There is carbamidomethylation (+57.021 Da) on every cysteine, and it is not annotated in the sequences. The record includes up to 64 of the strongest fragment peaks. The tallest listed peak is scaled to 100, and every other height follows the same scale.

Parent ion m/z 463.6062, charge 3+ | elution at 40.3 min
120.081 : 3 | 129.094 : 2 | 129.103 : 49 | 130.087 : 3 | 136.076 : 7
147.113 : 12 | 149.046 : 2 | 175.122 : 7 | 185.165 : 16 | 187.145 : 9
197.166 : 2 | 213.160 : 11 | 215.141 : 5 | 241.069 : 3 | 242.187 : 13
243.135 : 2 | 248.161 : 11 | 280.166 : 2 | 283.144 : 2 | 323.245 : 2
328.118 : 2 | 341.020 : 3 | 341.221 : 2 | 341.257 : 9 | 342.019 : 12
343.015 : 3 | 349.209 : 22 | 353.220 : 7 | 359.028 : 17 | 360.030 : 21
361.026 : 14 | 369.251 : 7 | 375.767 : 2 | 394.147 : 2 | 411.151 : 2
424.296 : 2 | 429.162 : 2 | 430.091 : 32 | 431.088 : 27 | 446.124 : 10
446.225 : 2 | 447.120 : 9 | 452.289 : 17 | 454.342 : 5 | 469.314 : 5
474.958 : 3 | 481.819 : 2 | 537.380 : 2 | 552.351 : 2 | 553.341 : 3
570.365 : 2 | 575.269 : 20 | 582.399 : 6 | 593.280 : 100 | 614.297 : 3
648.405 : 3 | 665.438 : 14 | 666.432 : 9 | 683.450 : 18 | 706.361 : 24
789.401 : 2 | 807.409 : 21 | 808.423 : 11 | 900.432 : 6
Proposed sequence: LKVIQTLEDTTK
Assignment confidence: 0.99
PTMs: none
Elemental formula: C61H109N15O21
Calculated monoisotopic mass: 1387.7922 Da
Precursor mass error: +3.3 ppm
Share of listed intensity explained: 59%
Protein: TBC1 domain family member 9 (TBC1D9, Q6ZT07)
Location: 798-809
Protein's organism: Homo sapiens
Observed mass: 1387.797 Da
Residues the ladder does not order: L1-K2, E8-D9
Peak labels:
ion	m/z
y1-H2O	129.103
y1-NH3	130.087
y1	147.113
int(VI-CO)	185.165
int(TL-CO)	187.145
int(VI)	213.160
int(TL)	215.141
b2	242.187
int(LE)	243.135
y2	248.161
b3-H2O	323.245
int(VIQ)	341.221
b3	341.257
y3	349.209
y4-H2O	446.225
b4	454.342
int(KVIQ)	469.314
y5-H2O	575.269
b5	582.399
y5	593.280
b6-H2O	665.438
b6	683.450
y6	706.361
y7-H2O	789.401
y7	807.409

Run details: Sample organism: Homo sapiens. Enzyme used for proteolysis: trypsin. Fragmented using HCD.